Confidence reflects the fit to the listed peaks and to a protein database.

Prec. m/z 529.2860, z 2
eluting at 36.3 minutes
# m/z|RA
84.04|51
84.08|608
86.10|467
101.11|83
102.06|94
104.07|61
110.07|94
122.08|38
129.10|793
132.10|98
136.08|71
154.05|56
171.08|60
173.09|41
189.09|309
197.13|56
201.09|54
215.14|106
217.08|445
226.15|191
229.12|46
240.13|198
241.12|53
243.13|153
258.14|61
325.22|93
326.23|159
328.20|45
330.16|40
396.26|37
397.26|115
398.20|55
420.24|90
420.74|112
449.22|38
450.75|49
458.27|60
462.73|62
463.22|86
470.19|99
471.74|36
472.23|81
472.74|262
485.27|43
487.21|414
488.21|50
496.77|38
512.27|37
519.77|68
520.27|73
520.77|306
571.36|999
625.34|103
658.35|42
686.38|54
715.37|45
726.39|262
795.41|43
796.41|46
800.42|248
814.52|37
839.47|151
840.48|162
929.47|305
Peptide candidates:
  KENDPSVRL	99%
Mods: none
Precursor mass error: +1.0 ppm
Matched intensity: 44%
Bond coverage: 5 of 8
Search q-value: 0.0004
Protein: Integrator complex subunit 4 (INTS4, Q96HW7)
Protein's organism: Homo sapiens
Measured neutral mass: 1056.557 Da
Residues the ladder does not order: P5-R8
Ions assigned:
* 132.10 = y1
* 571.36 = y5
* 686.38 = y6
* 800.42 = y7
* 929.47 = y8
* 258.14 = b2
* 487.21 = b4
* 240.13 = b2-18
* 241.12 = b2-17
* 470.19 = b4-17
* 101.11 = a1
* 520.77 = parent-17(2+)
* 84.04 = imm. E-18
* 84.08 = imm. K-17
* 86.10 = imm. L/I
* 102.06 = imm. E

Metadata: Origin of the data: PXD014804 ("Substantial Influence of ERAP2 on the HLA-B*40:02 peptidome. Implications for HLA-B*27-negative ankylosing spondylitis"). The sample under study is from Homo sapiens. No protease was added before measurement. Spectra were recorded on Q Exactive using HCD fragmentation.